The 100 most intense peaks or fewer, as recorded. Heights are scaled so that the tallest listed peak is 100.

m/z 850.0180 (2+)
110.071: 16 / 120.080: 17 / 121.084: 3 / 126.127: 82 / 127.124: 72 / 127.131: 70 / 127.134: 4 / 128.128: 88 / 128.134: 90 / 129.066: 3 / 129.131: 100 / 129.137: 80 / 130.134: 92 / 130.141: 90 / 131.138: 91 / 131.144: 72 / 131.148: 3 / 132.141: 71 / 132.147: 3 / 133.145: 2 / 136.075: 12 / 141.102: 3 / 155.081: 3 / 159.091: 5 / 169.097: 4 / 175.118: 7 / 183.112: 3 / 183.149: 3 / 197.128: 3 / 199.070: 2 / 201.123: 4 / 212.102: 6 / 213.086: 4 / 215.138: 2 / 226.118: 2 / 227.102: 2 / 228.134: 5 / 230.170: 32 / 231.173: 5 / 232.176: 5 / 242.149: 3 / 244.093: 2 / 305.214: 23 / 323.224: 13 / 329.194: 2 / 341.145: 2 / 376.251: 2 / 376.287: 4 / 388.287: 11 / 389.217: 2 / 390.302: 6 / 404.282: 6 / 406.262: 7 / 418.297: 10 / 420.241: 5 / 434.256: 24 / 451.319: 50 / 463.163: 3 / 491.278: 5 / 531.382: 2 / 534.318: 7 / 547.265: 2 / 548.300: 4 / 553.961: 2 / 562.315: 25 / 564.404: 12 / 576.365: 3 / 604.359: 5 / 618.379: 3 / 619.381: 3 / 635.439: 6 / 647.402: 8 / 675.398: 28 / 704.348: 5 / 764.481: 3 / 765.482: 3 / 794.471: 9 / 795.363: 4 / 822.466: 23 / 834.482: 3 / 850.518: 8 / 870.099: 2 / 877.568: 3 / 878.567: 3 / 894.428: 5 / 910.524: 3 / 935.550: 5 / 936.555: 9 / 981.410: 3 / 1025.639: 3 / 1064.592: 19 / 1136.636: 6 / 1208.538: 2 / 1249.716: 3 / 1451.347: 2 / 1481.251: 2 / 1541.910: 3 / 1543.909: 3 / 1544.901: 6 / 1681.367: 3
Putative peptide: [+304.2071]-EQLFLEALK[+304.2071] [0.99]
Mods: a TMTpro tag on the N-terminus and a TMTpro tag on K9; Intensity explained: 81%; Bond coverage: 8 of 8; Protein's organism: Mus musculus; Order not shown by the fragments: none
Assigned peaks:
imm. F: 120.080
imm. F 13C: 121.084
reporter: 126.127
reporter: 127.124
reporter: 127.131
reporter: 127.134
reporter: 128.128
reporter: 128.134
reporter: 129.131
reporter: 129.137
reporter: 130.134
reporter: 130.141
reporter: 131.138
reporter: 131.144
reporter: 131.148
reporter: 132.141
reporter: 132.147
reporter: 133.145
cleaved tag: 305.214
internal QLF: 389.217
a1: 406.262
b1: 434.256
y1: 451.319
a2: 534.318
b2: 562.315
y2: 564.404
y3: 635.439
a3: 647.402
b3: 675.398
y4: 764.481
a4: 794.471
b4: 822.466
y5: 877.568
y5 13C: 878.567
b5: 935.550
b6: 1064.592

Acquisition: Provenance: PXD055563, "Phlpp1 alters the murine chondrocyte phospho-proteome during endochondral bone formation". In terms of species, the sample is from Mus musculus. Conditions of this sample: material: chondrocytes; extract: total protein (unenriched); fraction: 09. Peptides were generated by digestion with trypsin. Run on Orbitrap Fusion Lumos.